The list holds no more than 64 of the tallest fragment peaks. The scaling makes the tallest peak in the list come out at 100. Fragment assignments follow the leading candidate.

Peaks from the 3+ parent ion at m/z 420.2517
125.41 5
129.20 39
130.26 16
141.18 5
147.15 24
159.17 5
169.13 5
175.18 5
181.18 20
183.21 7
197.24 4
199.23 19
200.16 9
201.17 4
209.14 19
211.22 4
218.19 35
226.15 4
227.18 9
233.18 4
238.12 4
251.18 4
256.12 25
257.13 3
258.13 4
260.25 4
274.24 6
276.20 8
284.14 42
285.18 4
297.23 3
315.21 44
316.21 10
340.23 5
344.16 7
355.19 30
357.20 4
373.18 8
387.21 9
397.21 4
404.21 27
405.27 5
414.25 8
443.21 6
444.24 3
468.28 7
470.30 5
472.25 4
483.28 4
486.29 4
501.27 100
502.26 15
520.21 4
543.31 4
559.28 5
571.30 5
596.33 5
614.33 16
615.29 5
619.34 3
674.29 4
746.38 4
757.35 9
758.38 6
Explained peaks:
| m/z | ion |
|---|---|
| 315.21 | y3 |
| 129.20 | y1-H2O |
| 218.19 | y2 |
| 147.15 | y1 |
| 199.23 | a2 |
| 209.14 | b2-H2O |
| 614.33 | b5-NH3 |
| 757.35 | y7 |
| 227.18 | b2 |
| 443.21 | y8 2+ |
| 758.38 | y7 iso1 |
| 615.29 | b5-NH3 iso1 |
| 746.38 | b6 |
| 397.21 | y4-NH3 |
| 297.23 | y3-H2O |
First choice: LLFKEDVVPAK
Posterior probability: 99%
Competing matches: none close
Formula: C60H99N13O16; Theoretical neutral mass: 1257.7333 Da; Bond coverage: 7 of 10; Protein: NAD(P)H-quinone oxidoreductase subunit 1 (ndhA, Q115G5); Location: 83-93; Organism: Trichodesmium erythraeum; Precursor neutral mass: 1257.733 Da; Order not shown by the fragments: E5-D6

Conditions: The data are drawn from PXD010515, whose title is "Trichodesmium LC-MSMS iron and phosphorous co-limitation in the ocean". Organism: Trichodesmium erythraeum IMS101. Sample conditions: strain: IMS101. The protease used was trypsin. Instrument | Orbitrap Fusion. Expect fragment mass errors of up to 0.5 m/z.